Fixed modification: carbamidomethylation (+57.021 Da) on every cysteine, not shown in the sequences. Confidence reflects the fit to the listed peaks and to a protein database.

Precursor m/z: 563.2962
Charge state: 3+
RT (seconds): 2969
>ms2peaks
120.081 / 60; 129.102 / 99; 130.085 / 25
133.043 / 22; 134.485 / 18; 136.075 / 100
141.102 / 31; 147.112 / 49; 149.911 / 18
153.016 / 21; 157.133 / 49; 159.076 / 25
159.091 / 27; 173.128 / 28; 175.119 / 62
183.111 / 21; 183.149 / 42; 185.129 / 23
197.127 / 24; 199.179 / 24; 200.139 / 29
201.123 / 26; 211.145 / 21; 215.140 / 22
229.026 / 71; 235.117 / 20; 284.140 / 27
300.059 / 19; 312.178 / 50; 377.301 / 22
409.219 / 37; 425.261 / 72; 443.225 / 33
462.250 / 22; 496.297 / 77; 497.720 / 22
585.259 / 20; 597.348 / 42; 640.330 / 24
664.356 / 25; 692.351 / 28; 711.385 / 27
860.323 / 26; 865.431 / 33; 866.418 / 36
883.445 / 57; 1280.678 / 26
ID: ALSHPWIDGNTALHR
Confidence: 90%
Mass error: +4.6 ppm; Bonds covered: 10 of 14; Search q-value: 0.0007; Source protein: Calcium/calmodulin-dependent protein kinase type 1G (CAMK1G, Q96NX5); Protein's organism: Homo sapiens
Fragment ions: 175.119 (y1); 312.178 (y2); 425.261 (y3); 496.297 (y4); 597.348 (y5); 711.385 (y6); 883.445 (y8); 640.330 (y11(2+)); 185.129 (b2); 409.219 (b4); 692.351 (b6); 865.431 (y8-H2O); 866.418 (y8-NH3); 157.133 (a2); 664.356 (a6); 159.091 (imm W)

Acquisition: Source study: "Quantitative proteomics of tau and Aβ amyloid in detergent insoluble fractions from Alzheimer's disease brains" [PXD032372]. Sample origin: Homo sapiens. Recorded for this sample: material: frontal cortex; clinical group: Alzheimer's disease. Proteolysis was carried out with trypsin. Instrument: Orbitrap Eclipse (fragmentation by HCD).